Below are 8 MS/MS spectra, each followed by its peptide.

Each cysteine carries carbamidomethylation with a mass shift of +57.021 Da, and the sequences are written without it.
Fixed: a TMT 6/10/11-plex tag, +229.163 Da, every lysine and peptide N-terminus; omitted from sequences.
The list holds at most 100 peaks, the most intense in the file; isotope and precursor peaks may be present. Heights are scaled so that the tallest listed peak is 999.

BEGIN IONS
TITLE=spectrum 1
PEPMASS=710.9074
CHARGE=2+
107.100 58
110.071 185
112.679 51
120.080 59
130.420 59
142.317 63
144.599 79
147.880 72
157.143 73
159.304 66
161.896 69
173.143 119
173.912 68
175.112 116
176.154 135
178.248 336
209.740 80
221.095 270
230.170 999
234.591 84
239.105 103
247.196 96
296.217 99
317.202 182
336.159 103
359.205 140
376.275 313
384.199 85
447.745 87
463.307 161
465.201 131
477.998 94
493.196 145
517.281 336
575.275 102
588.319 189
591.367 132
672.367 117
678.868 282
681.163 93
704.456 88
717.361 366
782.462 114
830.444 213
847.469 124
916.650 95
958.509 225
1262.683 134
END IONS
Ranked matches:
- SAEAELQSK (prob. 99%)
Calculated mass: 1419.7975 Da
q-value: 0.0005
Observed mass: 1419.800 Da
Peak annotations:
230.170 cleaved tag
717.361 b5
517.281 b3
376.275 y1
958.509 b7
830.444 b6
588.319 b4
317.202 b1
463.307 y2
591.367 y3
704.456 y4

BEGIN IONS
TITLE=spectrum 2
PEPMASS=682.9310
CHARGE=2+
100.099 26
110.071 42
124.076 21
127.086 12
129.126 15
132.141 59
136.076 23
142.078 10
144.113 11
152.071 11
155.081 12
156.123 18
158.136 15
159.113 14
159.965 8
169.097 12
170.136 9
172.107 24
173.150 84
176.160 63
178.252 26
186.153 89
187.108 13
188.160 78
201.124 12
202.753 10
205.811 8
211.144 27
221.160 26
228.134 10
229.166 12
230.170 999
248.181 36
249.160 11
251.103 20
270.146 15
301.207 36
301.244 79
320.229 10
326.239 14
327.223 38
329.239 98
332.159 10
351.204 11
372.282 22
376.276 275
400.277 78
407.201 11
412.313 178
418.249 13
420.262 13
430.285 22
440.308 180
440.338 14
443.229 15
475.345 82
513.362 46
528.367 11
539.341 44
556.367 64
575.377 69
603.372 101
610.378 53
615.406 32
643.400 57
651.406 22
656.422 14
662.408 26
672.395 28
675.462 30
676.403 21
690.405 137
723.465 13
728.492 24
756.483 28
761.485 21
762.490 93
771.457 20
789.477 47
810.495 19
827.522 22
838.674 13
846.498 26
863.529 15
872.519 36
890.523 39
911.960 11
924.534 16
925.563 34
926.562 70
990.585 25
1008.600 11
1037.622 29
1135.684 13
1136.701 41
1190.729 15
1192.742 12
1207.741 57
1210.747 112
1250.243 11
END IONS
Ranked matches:
- PLYSVTVK (prob. 99%)
Calculated mass: 1363.8481 Da
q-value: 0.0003
Observed mass: 1363.847 Da
Peak annotations:
230.170 cleaved tag
376.276 y1
440.308 b2
412.313 a2
690.405 b4
603.372 b3
762.490 y5
475.345 y2
575.377 a3
789.477 b5
890.523 b6
327.223 b1
872.519 b6-H2O
925.563 y6
675.462 y4
672.395 b4-H2O
662.408 a4
136.076 Imm-Y
771.457 b5-H2O
129.126 tag reporter

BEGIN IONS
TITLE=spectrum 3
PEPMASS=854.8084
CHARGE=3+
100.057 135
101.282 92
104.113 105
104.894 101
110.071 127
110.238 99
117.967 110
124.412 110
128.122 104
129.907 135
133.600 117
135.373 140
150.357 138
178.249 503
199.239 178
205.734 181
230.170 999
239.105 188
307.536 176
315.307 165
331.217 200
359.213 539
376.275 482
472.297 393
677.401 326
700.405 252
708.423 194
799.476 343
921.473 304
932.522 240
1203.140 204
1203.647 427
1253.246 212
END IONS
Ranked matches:
- EIVEVKEENIEDATEK (prob. 90%)
Calculated mass: 2561.4045 Da
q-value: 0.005
Observed mass: 2561.403 Da
Peak annotations:
230.170 cleaved tag
359.213 b1
376.275 y1
472.297 b2
799.476 b5
677.401 y4
921.473 y6
700.405 b4
331.217 a1
128.122 tag reporter

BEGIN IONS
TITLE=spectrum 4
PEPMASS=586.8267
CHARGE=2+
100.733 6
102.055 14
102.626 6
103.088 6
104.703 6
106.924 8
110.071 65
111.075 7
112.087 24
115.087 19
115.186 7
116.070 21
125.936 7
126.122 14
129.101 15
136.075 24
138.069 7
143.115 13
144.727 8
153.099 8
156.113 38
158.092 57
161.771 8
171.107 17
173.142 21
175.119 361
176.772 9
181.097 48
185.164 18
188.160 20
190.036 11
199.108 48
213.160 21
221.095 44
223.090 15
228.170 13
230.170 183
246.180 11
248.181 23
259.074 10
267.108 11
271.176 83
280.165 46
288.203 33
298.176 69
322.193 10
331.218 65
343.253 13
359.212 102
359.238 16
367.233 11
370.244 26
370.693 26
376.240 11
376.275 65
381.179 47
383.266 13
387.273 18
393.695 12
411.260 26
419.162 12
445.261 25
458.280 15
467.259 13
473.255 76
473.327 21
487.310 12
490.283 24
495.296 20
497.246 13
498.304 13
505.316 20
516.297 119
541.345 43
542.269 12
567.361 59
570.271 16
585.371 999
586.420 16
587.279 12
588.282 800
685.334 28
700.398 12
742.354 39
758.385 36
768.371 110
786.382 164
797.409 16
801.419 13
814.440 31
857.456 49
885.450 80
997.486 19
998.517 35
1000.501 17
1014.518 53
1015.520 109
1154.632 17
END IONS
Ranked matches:
- ENDPTVLR (prob. 99%)
Calculated mass: 1171.6400 Da
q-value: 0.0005
Observed mass: 1171.639 Da
Peak annotations:
175.119 y1
230.170 cleaved tag
786.382 b5
768.371 b5-H2O
359.212 b1
271.176 y2-NH3
885.450 b6
473.255 b2
298.176 int PTV
331.218 a1
567.361 y5-H2O
158.092 y1-NH3
857.456 a6
181.097 int PT-H2O
199.108 int PT
280.165 int PTV-H2O
758.385 a5
288.203 y2
814.440 y7
685.334 b4
411.260 int PTVL
370.244 y3-NH3
445.261 a2
112.087 Imm-R-NH3
213.160 int VL
185.164 int VL-CO
387.273 y3
570.271 b3-H2O
797.409 y7-NH3
102.055 Imm-E
126.122 tag reporter
700.398 y6

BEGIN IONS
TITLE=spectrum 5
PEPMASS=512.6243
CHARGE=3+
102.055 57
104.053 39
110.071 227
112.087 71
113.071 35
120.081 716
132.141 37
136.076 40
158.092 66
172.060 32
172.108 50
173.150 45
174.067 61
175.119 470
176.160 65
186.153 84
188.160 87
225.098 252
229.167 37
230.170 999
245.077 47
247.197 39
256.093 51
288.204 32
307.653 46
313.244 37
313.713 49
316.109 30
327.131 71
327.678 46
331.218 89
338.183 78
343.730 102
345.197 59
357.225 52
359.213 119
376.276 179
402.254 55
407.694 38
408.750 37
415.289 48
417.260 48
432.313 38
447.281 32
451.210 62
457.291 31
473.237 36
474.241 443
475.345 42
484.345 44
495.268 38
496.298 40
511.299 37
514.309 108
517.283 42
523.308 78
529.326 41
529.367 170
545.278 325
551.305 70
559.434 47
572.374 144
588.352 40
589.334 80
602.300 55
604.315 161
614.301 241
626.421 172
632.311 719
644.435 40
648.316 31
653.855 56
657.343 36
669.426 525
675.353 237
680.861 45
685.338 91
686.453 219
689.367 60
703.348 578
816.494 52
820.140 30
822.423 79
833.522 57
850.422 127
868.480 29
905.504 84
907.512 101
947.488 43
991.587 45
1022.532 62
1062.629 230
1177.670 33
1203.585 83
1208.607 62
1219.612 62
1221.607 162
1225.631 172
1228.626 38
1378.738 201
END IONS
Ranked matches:
- EDASAFPGKR (prob. 99%)
Calculated mass: 1534.8509 Da
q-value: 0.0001
Observed mass: 1534.851 Da
Peak annotations:
230.170 cleaved tag
632.311 b4
120.081 Imm-F
703.348 b5
669.426 y4-NH3
175.119 y1
474.241 b2
545.278 b3
614.301 b4-H2O
675.353 a5
1062.629 y8
686.453 y4
604.315 a4
572.374 y3-NH3
850.422 b6
359.213 b1
343.730 y4^2
685.338 b5-H2O
331.218 a1
589.334 y9^2
822.423 a6
523.308 y8-NH3^2
112.087 Imm-R-NH3
158.092 y1-NH3
833.522 y5
102.055 Imm-E
816.494 y5-NH3
417.260 y5^2
415.289 int GK
991.587 y7
517.283 a3
496.298 y7^2
408.750 y5-NH3^2
1177.670 y9

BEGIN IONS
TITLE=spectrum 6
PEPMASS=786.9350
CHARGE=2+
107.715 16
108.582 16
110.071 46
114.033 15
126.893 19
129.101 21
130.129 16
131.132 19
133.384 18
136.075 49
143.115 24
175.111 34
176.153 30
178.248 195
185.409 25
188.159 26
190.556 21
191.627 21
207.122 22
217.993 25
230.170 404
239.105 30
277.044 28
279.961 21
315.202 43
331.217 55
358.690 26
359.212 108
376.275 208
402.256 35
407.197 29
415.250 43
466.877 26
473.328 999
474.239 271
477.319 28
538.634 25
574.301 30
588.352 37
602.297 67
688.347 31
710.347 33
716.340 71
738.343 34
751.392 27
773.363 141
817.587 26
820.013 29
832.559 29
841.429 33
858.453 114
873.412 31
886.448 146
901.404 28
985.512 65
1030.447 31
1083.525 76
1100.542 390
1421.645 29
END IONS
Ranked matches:
- EDQNGLVDPK (prob. 99%)
Calculated mass: 1571.8561 Da
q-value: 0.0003
Observed mass: 1571.855 Da
Peak annotations:
473.328 y2
230.170 cleaved tag
1100.542 b8
474.239 b2
376.275 y1
886.448 b6
773.363 b5
858.453 a6
359.212 b1
716.340 b4
602.297 b3
985.512 b7
331.217 a1
588.352 y3
688.347 a4
574.301 a3
131.132 tag reporter
130.129 tag reporter

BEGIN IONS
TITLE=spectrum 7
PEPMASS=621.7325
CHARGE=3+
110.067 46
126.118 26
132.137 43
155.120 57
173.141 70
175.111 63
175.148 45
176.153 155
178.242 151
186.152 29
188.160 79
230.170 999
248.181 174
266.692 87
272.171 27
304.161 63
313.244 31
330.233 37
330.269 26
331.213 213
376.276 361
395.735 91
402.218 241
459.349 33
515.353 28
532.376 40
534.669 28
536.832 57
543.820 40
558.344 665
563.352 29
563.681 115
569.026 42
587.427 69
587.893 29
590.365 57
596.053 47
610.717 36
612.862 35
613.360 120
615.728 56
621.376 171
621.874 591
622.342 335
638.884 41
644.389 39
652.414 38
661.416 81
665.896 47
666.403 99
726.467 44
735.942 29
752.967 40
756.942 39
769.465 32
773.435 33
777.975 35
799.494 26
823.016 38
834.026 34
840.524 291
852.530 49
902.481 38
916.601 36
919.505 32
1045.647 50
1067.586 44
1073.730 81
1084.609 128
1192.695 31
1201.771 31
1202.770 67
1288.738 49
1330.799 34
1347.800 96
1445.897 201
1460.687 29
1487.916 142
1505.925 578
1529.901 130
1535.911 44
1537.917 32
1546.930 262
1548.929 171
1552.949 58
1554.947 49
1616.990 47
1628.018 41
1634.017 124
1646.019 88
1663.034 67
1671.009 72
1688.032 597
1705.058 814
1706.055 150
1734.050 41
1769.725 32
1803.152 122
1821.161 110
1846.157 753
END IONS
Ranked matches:
- KKEEERK (prob. 90%)
Calculated mass: 1862.1761 Da
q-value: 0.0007
Observed mass: 1862.176 Da
Peak annotations:
230.170 cleaved tag
376.276 y1
331.213 y3^2
1487.916 b6
395.735 y4^2
266.692 y2^2
661.416 y3
1073.730 b3
587.427 b1
1202.770 b4
615.728 p-H2O^3
638.884 y6^2
532.376 y2
644.389 y3-NH3
902.481 y5-NH3
773.435 y4-NH3
919.505 y5
735.942 b6-NH3^2
515.353 y2-NH3
126.118 tag reporter

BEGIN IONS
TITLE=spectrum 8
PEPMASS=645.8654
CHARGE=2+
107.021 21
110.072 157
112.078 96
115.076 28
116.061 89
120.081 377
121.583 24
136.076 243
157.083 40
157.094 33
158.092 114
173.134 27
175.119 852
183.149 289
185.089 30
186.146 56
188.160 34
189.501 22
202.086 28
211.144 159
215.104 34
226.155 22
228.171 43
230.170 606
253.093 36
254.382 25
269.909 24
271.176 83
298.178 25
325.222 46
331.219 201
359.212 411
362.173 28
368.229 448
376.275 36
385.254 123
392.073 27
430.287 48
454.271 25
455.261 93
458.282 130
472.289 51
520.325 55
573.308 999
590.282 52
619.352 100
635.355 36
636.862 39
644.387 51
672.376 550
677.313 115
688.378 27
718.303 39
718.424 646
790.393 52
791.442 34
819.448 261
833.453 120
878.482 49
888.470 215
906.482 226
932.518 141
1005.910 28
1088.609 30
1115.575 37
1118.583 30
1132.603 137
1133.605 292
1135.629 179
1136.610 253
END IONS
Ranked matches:
- EVDVFSPLR (prob. 99%)
Calculated mass: 1289.7182 Da
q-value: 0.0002
Observed mass: 1289.716 Da
Peak annotations:
573.308 b3
175.119 y1
718.424 y6
230.170 cleaved tag
672.376 b4
368.229 y3-NH3
359.212 b1
120.081 Imm-F
183.149 int PL-CO
819.448 b5
906.482 b6
888.470 b6-H2O
331.219 a1
211.144 int PL
932.518 y8
458.282 b2
385.254 y3
833.453 y7
158.092 y1-NH3
619.352 y5
455.261 y4-NH3
271.176 y2-NH3
472.289 y4
878.482 a6
430.287 a2
636.862 p-H2O^2
215.104 int VD
362.173 int DVF
454.271 y4-H2O
298.178 int SPL

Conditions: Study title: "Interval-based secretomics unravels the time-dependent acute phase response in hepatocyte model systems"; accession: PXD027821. Origin (species): Homo sapiens. The digesting enzyme was trypsin. The instrument in this experiment was Q Exactive.